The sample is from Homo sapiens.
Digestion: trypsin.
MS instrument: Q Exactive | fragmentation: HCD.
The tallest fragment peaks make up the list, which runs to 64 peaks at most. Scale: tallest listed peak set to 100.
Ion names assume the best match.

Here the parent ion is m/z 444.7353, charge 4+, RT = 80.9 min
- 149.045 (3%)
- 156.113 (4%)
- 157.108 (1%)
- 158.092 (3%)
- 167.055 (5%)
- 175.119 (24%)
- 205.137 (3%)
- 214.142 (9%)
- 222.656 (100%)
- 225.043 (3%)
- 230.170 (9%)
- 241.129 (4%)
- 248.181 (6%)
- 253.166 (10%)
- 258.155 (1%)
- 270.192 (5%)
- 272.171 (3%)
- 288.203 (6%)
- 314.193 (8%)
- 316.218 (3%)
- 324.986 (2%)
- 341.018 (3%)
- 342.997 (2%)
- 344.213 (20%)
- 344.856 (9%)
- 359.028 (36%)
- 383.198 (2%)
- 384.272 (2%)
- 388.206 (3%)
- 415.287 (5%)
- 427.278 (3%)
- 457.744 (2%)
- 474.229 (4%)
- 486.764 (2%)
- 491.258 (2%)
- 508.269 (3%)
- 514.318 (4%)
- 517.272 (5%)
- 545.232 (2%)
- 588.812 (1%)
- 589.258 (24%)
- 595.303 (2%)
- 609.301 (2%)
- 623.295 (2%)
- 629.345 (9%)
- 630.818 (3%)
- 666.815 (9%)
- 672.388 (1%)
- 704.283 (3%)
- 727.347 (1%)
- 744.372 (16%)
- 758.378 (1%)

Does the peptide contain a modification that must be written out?
Yes (a TMT 6/10/11-plex tag on the N-terminus).

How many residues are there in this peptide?
13 amino acid residues.

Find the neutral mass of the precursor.
1774.912 Da, found by subtracting 1.00728 from the m/z and multiplying the difference by 4.

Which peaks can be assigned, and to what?
175.12 -> y1; 222.66 -> y3 2+; 388.21 -> y6 2+; 344.86 -> y8 3+; 383.20 -> y9 3+; 344.21 -> b1; 514.32 -> b3; 629.35 -> b4; 744.37 -> b5; 609.30 -> b9 2+; 666.82 -> b10 2+; 157.11 -> y1-H2O; 158.09 -> y1-NH3; 314.19 -> y2-NH3; 427.28 -> y3-NH3; 214.14 -> y3-NH3 2+; 758.38 -> y6-NH3; 457.74 -> y7-NH3 2+; 508.27 -> y8-NH3 2+; 623.30 -> y10-NH3 2+; 727.35 -> b5-NH3; 316.22 -> a1; 415.29 -> a2; 258.16 -> int(TR); 270.19 -> int(LR); 474.23 -> int(TRSE); 230.17 -> intact tag

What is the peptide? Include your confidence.
(+229.16)-NVADDTRSEDLRR
Confidence in the match: 99%

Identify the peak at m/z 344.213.
m/z: 344.213 | Ion: b1 | Description: the first residue (N), charge 1+

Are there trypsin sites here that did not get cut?
The peptide has 2, after R7 and R12.

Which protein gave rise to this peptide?
Serine/arginine-rich splicing factor 10 (SRSF10, O75494), residues 16 to 28.